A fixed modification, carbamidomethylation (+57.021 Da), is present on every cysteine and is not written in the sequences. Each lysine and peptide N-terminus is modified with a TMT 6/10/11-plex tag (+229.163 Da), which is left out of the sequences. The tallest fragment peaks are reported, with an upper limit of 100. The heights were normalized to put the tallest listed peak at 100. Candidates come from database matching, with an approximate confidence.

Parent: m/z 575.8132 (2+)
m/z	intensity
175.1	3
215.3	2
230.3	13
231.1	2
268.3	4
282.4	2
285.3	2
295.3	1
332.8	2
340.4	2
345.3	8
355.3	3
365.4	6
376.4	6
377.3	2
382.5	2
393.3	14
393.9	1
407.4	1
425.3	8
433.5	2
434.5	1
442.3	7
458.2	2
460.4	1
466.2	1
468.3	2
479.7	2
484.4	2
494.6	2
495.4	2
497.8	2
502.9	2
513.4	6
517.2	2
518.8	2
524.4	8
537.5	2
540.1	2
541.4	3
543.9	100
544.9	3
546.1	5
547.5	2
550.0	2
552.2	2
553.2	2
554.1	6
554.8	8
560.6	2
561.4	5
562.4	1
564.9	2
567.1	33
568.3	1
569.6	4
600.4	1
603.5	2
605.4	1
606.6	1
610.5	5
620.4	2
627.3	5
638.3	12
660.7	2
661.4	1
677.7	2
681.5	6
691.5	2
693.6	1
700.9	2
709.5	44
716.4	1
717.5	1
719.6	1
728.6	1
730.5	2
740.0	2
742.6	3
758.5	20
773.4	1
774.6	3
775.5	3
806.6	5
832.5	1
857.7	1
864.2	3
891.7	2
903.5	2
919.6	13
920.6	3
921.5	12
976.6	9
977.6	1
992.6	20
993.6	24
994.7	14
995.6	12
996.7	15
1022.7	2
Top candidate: YMNAPLGR, probability 0.99
Modified residues: only the fixed ones | Elemental formula: C48[13C]4H84N13[15N]O13S | Theoretical neutral mass: 1149.6168 Da | Mass error: -4.3 ppm | Share of listed intensity explained: 35% | From protein: Putative mitochondrial transporter UCP3 (Ucp3, P56501) | Residues: 241-248 | Organism: Mus musculus | Measured neutral mass: 1149.612 Da | Stretches of unproven order: none
Fragment ions: 175.1 is y1, 345.3 is y3, 365.4 is a1, 393.3 is b1, 425.3 is y4-NH3, 442.3 is y4, 513.4 is y5, 524.4 is b2, 567.1 is precursor-H2O²⁺, 627.3 is y6, 638.3 is b3, 709.5 is b4, 758.5 is y7, 806.6 is b5, 919.6 is b6, 920.6 is b6+i, 976.6 is b7, 977.6 is b7+i

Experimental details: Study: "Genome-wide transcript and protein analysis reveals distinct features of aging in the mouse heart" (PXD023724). Sample organism: Mus musculus. Conditions of this sample: strain: Diversity Outbred; material: heart; mixed in run: 10 mice of ages 6, 12 and 18 months, both sexes. The protein sample was treated with trypsin for digestion. Mass spectrometer: Orbitrap Fusion. Fragmentation method: CID. Fragment masses are of low resolution, good to about 0.5 m/z.